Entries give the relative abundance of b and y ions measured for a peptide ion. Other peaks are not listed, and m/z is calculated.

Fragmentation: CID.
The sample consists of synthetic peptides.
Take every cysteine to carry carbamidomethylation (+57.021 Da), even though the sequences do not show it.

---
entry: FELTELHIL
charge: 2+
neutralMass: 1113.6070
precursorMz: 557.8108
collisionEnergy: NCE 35
mz_array: [245.186, 277.118, 382.245, 390.202, 419.755, 435.721, 491.250, 492.263, 495.329, 620.293, 624.372, 725.419, 733.377, 838.503, 870.436, 967.546, 983.520]
intensity_array: [2.00, 56.98, 10.00, 14.00, 4.00, 3.00, 7.00, 18.01, 18.01, 6.00, 15.00, 43.99, 5.00, 100.00, 9.00, 3.00, 3.00]
ion: ["y2", "b2", "y3", "b3", "y7++", "b7++", "b4", "b8++", "y4", "b5", "y5", "y6", "b6", "y7", "b7", "y8", "b8"]

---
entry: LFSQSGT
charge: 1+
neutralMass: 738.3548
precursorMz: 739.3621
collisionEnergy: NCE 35
mz_array: [261.160, 264.119, 348.192, 392.178, 476.250, 479.210, 563.282, 620.304, 626.278]
intensity_array: [21.00, 3.00, 11.00, 16.00, 48.00, 68.02, 79.00, 100.00, 8.00]
ion: ["b2", "y3", "b3", "y4", "b4", "y5", "b5", "b6", "y6"]

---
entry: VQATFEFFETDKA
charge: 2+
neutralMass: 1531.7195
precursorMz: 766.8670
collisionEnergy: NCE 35
mz_array: [218.150, 299.171, 333.177, 355.671, 400.219, 429.206, 434.225, 493.727, 547.287, 563.267, 567.261, 617.785, 653.304, 676.330, 710.336, 717.333, 722.343, 823.398, 857.404, 970.467, 986.447, 1099.510, 1133.515, 1200.557, 1234.563, 1315.584]
intensity_array: [1.11, 10.00, 6.67, 2.22, 12.22, 2.22, 33.33, 2.22, 21.11, 41.11, 2.22, 4.44, 53.32, 39.99, 53.32, 3.33, 39.99, 39.99, 48.88, 38.89, 100.00, 39.99, 37.77, 13.33, 47.78, 26.66]
ion: ["y2", "b3", "y3", "y6++", "b4", "y7++", "y4", "y8++", "b5", "y5", "y9++", "y10++", "y11++", "b6", "y6", "y12++", "b12++", "b7", "y7", "b8", "y8", "b9", "y9", "b10", "y10", "b11"]

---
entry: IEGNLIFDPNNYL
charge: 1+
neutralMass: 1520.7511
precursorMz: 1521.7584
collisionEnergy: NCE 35
mz_array: [527.282, 620.304, 640.366, 735.331, 787.435, 882.399, 902.462, 995.483, 999.515, 1108.567, 1113.557, 1222.610, 1227.600, 1279.632, 1390.664, 1408.674]
intensity_array: [4.00, 54.00, 7.00, 29.00, 6.00, 35.01, 74.02, 11.00, 2.00, 9.00, 11.00, 3.00, 23.00, 23.00, 100.00, 2.00]
ion: ["b5", "y5", "b6", "y6", "b7", "y7", "b8", "y8", "b9", "y9", "b10", "y10", "b11", "y11", "b12", "y12"]

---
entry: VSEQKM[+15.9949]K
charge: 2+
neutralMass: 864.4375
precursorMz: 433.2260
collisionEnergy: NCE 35
mz_array: [147.113, 187.108, 275.655, 294.148, 316.150, 340.176, 383.692, 422.243, 444.209, 550.302, 572.304, 679.344, 719.339, 766.376]
intensity_array: [5.63, 9.86, 4.23, 9.86, 1.41, 9.86, 100.00, 7.04, 4.23, 18.31, 4.23, 22.53, 7.04, 15.49]
ion: ["y1", "b2", "y4++", "y2", "b3", "y5++", "y6++", "y3", "b4", "y4", "b5", "y5", "b6", "y6"]

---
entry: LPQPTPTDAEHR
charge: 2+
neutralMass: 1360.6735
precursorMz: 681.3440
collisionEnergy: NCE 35
mz_array: [211.144, 312.178, 339.203, 413.196, 436.255, 441.220, 463.720, 512.258, 537.303, 576.276, 594.288, 624.802, 627.284, 634.356, 728.332, 735.404, 825.385, 850.430, 926.433, 1023.485, 1050.510, 1151.544, 1187.569]
intensity_array: [1.03, 13.40, 7.21, 6.19, 2.06, 3.09, 3.09, 30.93, 6.19, 10.31, 5.15, 35.06, 28.86, 3.09, 1.03, 1.03, 21.66, 14.43, 6.19, 100.00, 10.31, 2.06, 6.19]
ion: ["b2", "y2", "b3", "y7++", "b4", "y3", "y8++", "y4", "b5", "y10++", "b11++", "y11++", "y5", "b6", "y6", "b7", "y7", "b8", "y8", "y9", "b10", "y10", "b11"]

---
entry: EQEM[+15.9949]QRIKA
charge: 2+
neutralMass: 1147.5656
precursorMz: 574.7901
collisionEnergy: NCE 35
mz_array: [218.150, 381.718, 409.677, 446.239, 466.219, 487.335, 510.269, 530.266, 534.186, 762.429, 818.346, 931.430]
intensity_array: [8.51, 8.51, 4.25, 6.38, 14.89, 8.51, 23.40, 100.00, 100.00, 6.38, 10.64, 14.89]
ion: ["y2", "y6++", "b6++", "y7++", "b7++", "y4", "y8++", "b8++", "b4", "y6", "b6", "b7"]

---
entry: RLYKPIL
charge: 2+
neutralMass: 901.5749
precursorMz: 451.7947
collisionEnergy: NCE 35
mz_array: [245.186, 270.192, 329.705, 342.239, 373.744, 386.247, 433.256, 561.351, 771.488]
intensity_array: [1.00, 2.00, 18.99, 10.00, 1.00, 100.00, 12.00, 50.98, 2.00]
ion: ["y2", "b2", "b5++", "y3", "y6++", "b6++", "b3", "b4", "b6"]

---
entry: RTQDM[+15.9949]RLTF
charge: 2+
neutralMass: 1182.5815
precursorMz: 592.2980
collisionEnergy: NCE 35
mz_array: [402.693, 501.242, 509.759, 683.354]
intensity_array: [4.17, 100.00, 4.17, 58.35]
ion: ["b6++", "b4", "b8++", "y5"]

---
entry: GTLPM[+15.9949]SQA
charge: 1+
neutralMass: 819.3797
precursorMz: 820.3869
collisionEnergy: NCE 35
mz_array: [516.249, 549.234, 603.281, 662.318, 731.339]
intensity_array: [2.00, 100.00, 3.00, 10.00, 16.00]
ion: ["b5", "y5", "b6", "y6", "b7"]

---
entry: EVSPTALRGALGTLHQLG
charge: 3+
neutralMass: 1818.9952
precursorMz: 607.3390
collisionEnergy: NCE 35
mz_array: [229.118, 334.690, 363.201, 419.743, 454.241, 455.261, 514.251, 548.311, 561.823, 567.325, 576.822, 585.288, 618.365, 653.883, 668.373, 704.407, 725.394, 752.933, 796.449, 816.447, 838.478, 966.537]
intensity_array: [2.63, 5.26, 10.53, 13.16, 7.89, 2.63, 2.63, 5.26, 13.16, 78.96, 73.68, 5.26, 36.84, 15.78, 13.16, 10.53, 55.27, 52.64, 100.00, 5.26, 13.16, 5.26]
ion: ["b2", "y6++", "y7++", "y8++", "y4", "y9++", "b5", "b11++", "y11++", "y5", "b12++", "b6", "y12++", "y13++", "y6", "y14++", "y7", "y15++", "y16++", "b16++", "y8", "y10"]